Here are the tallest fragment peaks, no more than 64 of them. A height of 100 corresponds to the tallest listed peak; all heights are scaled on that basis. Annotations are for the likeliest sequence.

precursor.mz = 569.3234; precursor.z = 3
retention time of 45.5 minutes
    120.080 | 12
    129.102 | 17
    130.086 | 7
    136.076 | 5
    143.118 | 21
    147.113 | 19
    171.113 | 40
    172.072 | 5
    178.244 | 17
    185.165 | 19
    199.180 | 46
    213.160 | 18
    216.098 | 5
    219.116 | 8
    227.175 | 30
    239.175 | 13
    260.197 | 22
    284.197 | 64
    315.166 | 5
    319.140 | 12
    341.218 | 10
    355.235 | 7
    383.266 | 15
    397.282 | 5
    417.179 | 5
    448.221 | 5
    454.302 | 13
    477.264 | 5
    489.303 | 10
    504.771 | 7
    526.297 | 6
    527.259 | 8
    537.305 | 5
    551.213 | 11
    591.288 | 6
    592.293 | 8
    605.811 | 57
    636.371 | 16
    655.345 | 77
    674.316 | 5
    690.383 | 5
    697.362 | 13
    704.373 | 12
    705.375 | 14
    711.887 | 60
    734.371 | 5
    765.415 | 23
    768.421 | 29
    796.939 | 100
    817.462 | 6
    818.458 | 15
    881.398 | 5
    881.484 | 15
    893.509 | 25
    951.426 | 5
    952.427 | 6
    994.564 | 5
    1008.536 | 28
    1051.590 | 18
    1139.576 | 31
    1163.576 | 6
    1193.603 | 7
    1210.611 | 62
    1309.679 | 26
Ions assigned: y1 +K (147.113), y2 +L (260.197), y4 +TQ (489.303), y5 +F (636.371), y6 +E (765.415), y7 +K (893.509), y8 +D (1008.536), y8++ (504.771), y9 +M (1139.576), y10 +A (1210.611), y10++ (605.811), y11 +V (1309.679), y11++ (655.345), y12++ +I (711.887), y13++ +I (768.421), y14++ +G (796.939), b2 +IG (171.113), b3 +I (284.197), b4 +I (397.282), y1-H2O (129.102), y1-NH3 (130.086), a2 (143.118), internal-IV-CO (185.165), internal-II-CO (199.180), internal-IV (213.160), internal-II (227.175), internal-GIIV (383.266), internal-VAMD (417.179), imm(F) (120.080)
Sequences that fit:
1. IGIIVAMDKEFTQLK - 99%
Formula: C78H132N18O22S; Theoretical neutral mass: 1704.9484 Da; Cleavages seen: 13 of 14; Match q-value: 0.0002; Neutral mass: 1704.948 Da; Order not fixed by the main ion series: T12-Q13

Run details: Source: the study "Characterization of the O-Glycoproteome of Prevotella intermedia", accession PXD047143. Origin (species): Prevotella intermedia ATCC 25611 = DSM 20706. The proteins had been digested by trypsin. Peptides were fragmented with HCD and the spectra were recorded on Orbitrap Fusion Lumos.